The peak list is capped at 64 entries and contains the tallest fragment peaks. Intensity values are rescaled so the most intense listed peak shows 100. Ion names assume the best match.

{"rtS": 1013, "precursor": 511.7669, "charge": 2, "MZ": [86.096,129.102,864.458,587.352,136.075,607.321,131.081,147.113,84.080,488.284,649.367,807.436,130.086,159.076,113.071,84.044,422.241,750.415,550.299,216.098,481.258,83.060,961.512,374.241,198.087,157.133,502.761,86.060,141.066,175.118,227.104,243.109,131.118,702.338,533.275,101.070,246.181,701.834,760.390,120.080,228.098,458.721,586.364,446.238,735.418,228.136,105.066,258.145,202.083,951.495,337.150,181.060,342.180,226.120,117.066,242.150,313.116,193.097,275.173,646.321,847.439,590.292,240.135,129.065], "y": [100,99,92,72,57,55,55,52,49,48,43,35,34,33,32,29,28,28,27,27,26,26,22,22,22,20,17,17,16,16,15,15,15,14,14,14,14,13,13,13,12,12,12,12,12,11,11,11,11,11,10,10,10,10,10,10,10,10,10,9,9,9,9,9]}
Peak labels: y1 (147.113); y2 (246.181); y4 (374.241); y5 (488.284); y6 (587.352); y7 (750.415); y8 (807.436); y9 (864.458); y10 (951.495); b2 (159.076); b3 (216.098); y1-18 (129.102); y1-17 (130.086); y9-17 (847.439); b2-18 (141.066); b3-18 (198.087); a2 (131.081); prec-18^2 (502.761); internal GA-28 (101.070); internal GA (129.065); internal SGG (202.083); internal GAV (228.136); internal NGA (243.109); internal VNGA (342.180); immonium K-17 (84.080); immonium Y (136.075)
ID: ASGGYVNGAVK [almost certain, 99%]
Chemical formula: C44H71N13O15
Explained intensity: 54%
Bond coverage: 9 of 10
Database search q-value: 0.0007
From protein: Protein ACTIVITY OF BC1 COMPLEX KINASE 8 (KIW84_052102, A0A9D4WR81)
Measured neutral mass: 1021.519 Da
Order not shown by the fragments: G8-A9

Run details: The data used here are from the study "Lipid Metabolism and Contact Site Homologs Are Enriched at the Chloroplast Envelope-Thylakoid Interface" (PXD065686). The analysed material came from Lathyrus oleraceus. The sample: material: chloroplast membrane fraction; extract: sucrose gradient membrane fraction, in-gel tryptic digest. Proteins were proteolysed with trypsin. The experiment used Orbitrap Eclipse as its mass spectrometer.